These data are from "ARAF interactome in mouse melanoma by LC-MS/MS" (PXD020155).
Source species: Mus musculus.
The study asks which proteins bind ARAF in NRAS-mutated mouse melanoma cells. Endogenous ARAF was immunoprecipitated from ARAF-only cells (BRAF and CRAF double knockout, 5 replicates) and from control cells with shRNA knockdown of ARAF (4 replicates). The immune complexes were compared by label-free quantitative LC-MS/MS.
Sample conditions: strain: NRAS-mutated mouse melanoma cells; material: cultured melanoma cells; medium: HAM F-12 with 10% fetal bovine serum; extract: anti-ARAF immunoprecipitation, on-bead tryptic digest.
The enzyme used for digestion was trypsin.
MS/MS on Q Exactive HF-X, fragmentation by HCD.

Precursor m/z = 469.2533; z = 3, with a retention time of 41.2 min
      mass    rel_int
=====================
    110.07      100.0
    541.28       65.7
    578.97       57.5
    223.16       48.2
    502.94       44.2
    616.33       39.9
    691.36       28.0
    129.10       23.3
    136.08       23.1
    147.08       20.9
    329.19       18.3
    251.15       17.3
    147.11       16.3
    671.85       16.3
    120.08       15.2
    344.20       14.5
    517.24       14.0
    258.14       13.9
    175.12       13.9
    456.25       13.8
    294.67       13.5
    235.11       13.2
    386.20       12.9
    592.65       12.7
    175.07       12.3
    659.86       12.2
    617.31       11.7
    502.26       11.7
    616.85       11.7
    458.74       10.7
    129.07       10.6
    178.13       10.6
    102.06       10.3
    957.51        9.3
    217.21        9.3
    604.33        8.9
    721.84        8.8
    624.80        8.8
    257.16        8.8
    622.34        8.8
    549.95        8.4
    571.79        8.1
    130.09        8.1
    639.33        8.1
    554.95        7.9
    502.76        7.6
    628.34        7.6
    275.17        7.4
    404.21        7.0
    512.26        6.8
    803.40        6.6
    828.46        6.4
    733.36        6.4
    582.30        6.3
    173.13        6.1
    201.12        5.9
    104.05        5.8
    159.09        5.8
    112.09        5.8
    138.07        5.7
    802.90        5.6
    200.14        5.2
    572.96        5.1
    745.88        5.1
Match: SSWRVVSSIEQK, near certain
Chemical formula: C61H100N18O20 | Calculated mass: 1404.7361 Da | Error: +1.4 ppm | Bonds covered: 8 of 11 | Residues the ladder does not order: W3-R4, S8-I9
Peak annotations: 147.11: y(1), 275.17: y(2), 404.21: y(3), 604.33: y(5), 691.36: y(6), 616.33: y(10)(2+), 659.86: y(11)(2+), 175.07: b(2), 517.24: b(4), 129.10: y(1)-H2O, 130.09: y(1)-NH3, 257.16: y(2)-H2O, 258.14: y(2)-NH3, 386.20: y(3)-H2O, 147.08: a(2), 102.06: imm E, 112.09: imm R-NH3, 159.09: imm W